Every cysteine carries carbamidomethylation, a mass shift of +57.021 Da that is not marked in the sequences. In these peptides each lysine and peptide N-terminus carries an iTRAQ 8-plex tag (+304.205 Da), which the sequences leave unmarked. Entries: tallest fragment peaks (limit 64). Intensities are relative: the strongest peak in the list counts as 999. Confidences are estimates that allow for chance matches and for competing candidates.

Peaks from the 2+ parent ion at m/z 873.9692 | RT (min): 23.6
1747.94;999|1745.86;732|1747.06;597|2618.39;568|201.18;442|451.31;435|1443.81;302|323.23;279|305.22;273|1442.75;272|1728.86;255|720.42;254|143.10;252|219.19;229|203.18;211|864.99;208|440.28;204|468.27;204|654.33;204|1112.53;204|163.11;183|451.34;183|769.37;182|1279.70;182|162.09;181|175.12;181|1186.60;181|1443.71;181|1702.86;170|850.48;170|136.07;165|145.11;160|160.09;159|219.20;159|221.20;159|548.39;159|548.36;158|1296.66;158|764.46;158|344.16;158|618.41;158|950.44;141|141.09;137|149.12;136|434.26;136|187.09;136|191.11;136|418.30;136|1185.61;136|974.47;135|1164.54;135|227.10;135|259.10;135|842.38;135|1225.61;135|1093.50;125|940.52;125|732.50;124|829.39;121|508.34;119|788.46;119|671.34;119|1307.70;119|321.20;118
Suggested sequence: YGEDLTELAK
Confidence in the match: 0.99
Chemical formula: C64[13C]14H127N17[15N]2O25
Mass error: -24.2 ppm
Explained intensity: 19%
Protein match: Jacalin-type lectin domain-containing protein (Ahy_B04g073188, A0A444ZPU9)
Location: 195-204
Order not shown by the fragments: G2-E3, L5-T6
Fragment annotation: 136.07 imm. Y, 440.28 a1, 451.31 y1, 468.27 b1, 618.41 y3-NH3, 654.33 b3, 764.46 y4, 769.37 b4, 864.99 precursor-H2O²⁺, 1112.53 b7, 1225.61 b8, 1279.70 y9, 1296.66 b9

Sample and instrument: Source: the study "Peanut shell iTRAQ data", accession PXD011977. This sample is of Arachis hypogaea origin. Peptides were generated by digestion with trypsin. Instrument: TripleTOF 5600.